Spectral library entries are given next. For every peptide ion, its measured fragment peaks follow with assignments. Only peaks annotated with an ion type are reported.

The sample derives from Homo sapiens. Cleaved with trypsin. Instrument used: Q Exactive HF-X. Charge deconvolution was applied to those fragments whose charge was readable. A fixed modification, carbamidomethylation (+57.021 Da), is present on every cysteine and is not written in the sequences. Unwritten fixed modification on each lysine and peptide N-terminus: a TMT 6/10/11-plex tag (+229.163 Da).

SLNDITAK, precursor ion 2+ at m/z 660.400
230.171 48 cleaved tag
289.208 7 a1
317.203 25 b1
343.162 2 internal LND
376.277 18 y1
402.292 6 a2
412.277 1 b2-H2O
430.287 10 b2
447.314 17 y2
516.335 2 a3
544.331 7 b3
548.362 20 y3
641.347 1 b4-H2O
642.332 1 b4-NH3
651.397 3 parent-H2O(2+)
744.448 1 a5
772.443 11 b5
776.474 6 y5
855.482 2 b6-H2O
873.491 10 b6
890.517 8 y6
916.532 1 a7
926.517 2 b7-H2O
944.528 4 b7
1003.602 3 y7
1319.797 100 parent
Assignment confidence: confident

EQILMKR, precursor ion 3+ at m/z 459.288
101.071 5 Q immonium
102.055 9 E immonium
104.053 5 M immonium
112.087 7 R-NH3 immonium
158.093 6 y1-NH3
175.119 44 y1
230.171 96 cleaved tag
331.219 8 a1
359.214 14 b1
487.272 43 b2
515.351 11 y2-NH3
572.362 9 a3
600.355 29 b3
646.392 11 y3-NH3
713.442 11 b4
759.477 6 y4-NH3
776.503 4 y4
844.484 4 b5
1017.644 12 y6
1375.852 100 parent
Assignment confidence: confident

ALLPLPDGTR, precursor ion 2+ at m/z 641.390
112.087 4 R-NH3 immonium
158.093 8 y1-NH3
175.119 25 y1
230.171 100 cleaved tag
270.109 4 internal PDG
273.213 12 a1
301.208 32 b1
316.162 4 y3-NH3
333.189 66 y3
386.297 8 a2
414.292 40 b2
499.381 6 a3
527.377 37 b3
528.242 9 y5-NH3
545.269 5 y5
624.431 3 b4
737.513 8 b5
755.406 16 y7
868.490 4 y8
949.594 3 b7
981.575 5 y9
1281.774 20 parent
Assignment confidence: confident

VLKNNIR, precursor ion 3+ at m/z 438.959
112.087 6 R-NH3 immonium
158.093 10 y1-NH3
175.119 51 y1
230.171 100 cleaved tag
288.204 4 y2
301.244 9 a1
329.239 15 b1
442.324 4 b2
771.587 8 a3
799.583 22 b3
885.631 6 a4
913.626 24 b4
986.638 14 y6
1027.669 38 b5
1314.866 82 parent
Assignment confidence: confident